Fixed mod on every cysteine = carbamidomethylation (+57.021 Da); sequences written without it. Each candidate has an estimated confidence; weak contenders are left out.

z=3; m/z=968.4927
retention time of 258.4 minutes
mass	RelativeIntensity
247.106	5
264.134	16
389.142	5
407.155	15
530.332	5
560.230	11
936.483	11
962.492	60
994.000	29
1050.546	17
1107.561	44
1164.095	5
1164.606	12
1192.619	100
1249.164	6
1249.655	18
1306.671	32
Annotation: {"y21++": 1192.619, "precursor-H2O+++": 962.492, "y19++": 1107.561, "y23++": 1306.671, "y17++": 994.000, "y18++": 1050.546, "a2": 264.134, "b3": 407.155, "y20++ iso1": 1164.606, "y16++": 936.483, "b5-NH3": 560.230, "y22++": 1249.164, "y20++": 1164.095, "y4": 530.332, "b3-H2O": 389.142}
Proposed sequence: QYDIGLNIDAEEADRLELSLDLLER
Match confidence: fairly high, 90%
Close rivals: n/a
Elemental formula: C125H203N33O46
Calculated mass: 2902.4560 Da
Backbone bonds with an ion: 9 of 24
Protein: Bifunctional protein PutA (putA, Q88D80)
Taxon: Pseudomonas putida
Order not fixed by the main ion series: Q1-Y2, A10-D21, L22-R25

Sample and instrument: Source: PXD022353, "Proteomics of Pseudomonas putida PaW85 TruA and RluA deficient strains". Organism: Pseudomonas putida KT2440. Cleavage enzyme: trypsin. Mass spectrometer used: LTQ Orbitrap XL.